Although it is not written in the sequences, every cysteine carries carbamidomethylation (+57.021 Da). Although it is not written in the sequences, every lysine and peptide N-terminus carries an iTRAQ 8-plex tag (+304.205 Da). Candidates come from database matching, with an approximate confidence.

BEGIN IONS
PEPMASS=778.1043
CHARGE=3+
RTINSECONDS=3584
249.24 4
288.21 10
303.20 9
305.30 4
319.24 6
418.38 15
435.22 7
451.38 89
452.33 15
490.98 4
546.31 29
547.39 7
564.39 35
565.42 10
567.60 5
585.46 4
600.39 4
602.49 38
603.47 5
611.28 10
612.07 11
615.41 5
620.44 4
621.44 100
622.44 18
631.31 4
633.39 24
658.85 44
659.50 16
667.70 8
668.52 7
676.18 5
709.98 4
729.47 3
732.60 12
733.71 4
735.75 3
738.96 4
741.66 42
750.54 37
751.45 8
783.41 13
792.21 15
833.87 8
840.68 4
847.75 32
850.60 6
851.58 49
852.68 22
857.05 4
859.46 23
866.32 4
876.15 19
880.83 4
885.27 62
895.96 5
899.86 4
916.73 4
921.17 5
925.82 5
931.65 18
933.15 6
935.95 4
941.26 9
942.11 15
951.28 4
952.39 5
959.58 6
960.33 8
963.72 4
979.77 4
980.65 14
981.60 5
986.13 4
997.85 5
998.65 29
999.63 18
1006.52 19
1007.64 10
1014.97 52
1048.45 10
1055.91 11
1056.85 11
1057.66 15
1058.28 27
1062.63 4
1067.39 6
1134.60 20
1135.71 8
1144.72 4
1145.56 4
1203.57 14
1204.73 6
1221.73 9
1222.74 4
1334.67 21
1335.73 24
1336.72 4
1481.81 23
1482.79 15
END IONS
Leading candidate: LQSPEFQSLFTEGLK
Estimated probability: 99%
Formula: C93[13C]14H170N24[15N]2O31 | Theoretical neutral mass: 2331.2936 Da | Error: -1.1 ppm | Matched intensity: 65% | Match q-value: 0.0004
Ions assigned:
451.38  y1 +K
564.39  y2 +L
621.44  y3 +G
750.54  y4 +E
851.58  y5 +T
998.65  y6 +F
850.60  y12++
418.38  b1 +L
546.31  b2 +Q
633.39  b3 +S
859.46  b5 +PE
1006.52  b6 +F
1134.60  b7 +Q
1221.73  b8 +S
611.28  b8++
1334.67  b9 +L
1481.81  b10 +F
741.66  b10++
792.21  b11++ +T
885.27  b13++ +EG
980.65  y6-H2O
615.41  b3-H2O
602.49  b8-H2O++
658.85  b9-H2O++
847.75  b12-H2O++
876.15  b13-H2O++
452.33  y1 isotope
565.42  y2 isotope
622.44  y3 isotope
751.45  y4 isotope
852.68  y5 isotope
999.63  y6 isotope
1007.64  b6 isotope
1135.71  b7 isotope
1222.74  b8 isotope
1482.79  b10 isotope

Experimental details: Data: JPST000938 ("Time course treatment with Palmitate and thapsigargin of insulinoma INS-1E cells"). The origin of the sample is Rattus rattus. Recorded for this sample: material: INS-1E insulinoma cells; strain: INS-1E. Enzyme: trypsin. Spectra were recorded on LTQ Orbitrap Velos using CID fragmentation. Fragment tolerance: 0.5 m/z.